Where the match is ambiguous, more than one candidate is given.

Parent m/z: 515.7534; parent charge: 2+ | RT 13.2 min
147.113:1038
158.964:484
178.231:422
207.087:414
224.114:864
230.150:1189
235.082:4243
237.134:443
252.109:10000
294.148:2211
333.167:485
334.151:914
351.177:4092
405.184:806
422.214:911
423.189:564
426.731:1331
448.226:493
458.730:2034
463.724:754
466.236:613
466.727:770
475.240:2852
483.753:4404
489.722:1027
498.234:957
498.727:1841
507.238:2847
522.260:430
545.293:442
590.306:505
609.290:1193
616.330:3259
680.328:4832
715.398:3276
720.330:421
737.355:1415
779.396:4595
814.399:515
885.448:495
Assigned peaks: 147.113: y1 | 294.148: y2 | 423.189: y3 | 522.260: y4 | 609.290: y5 | 680.328: y6 | 779.396: y7 | 458.730: y8^2+ | 252.109: b2 | 351.177: b3 | 422.214: b4 | 737.355: b7 | 230.150: y2-64 | 545.293: y5-64 | 616.330: y6-64 | 715.398: y7-64 | 426.731: y8-64^2+ | 235.082: b2-17 | 333.167: b3-18 | 334.151: b3-17 | 405.184: b4-17 | 590.306: b6-18 | 720.330: b7-17 | 224.114: a2 | 483.753: parent-64^2+ | 507.238: parent-17^2+ | 237.134: int. HV
Shortlist:
- NHVASVEM(ox)K, confident, 99%
Formula: C42H71N13O15S
Precursor mass error: +0.9 ppm
From protein: Targeting protein for Xklp2 (Tpx2, A2APB8)
Residues: 136-144
Protein's organism: Mus musculus
Precursor neutral mass: 1029.492 Da
Order not fixed by the main ion series: none

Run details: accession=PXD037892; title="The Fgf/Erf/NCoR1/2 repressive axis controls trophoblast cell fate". The biological source of the sample is Mus musculus. Experimental condition: strain: TSGFP trophoblast stem cell line; material: trophoblast stem cells; genotype: Tbl1x-3xFlag overexpression; treatment: PD0325901; dose: 3 µM; extract: anti-FLAG co-immunoprecipitation of nuclear extract, on-bead digest; method: Orbitrap Fusion Lumos. Peptides were generated by digestion with trypsin. Fragmentation = HCD.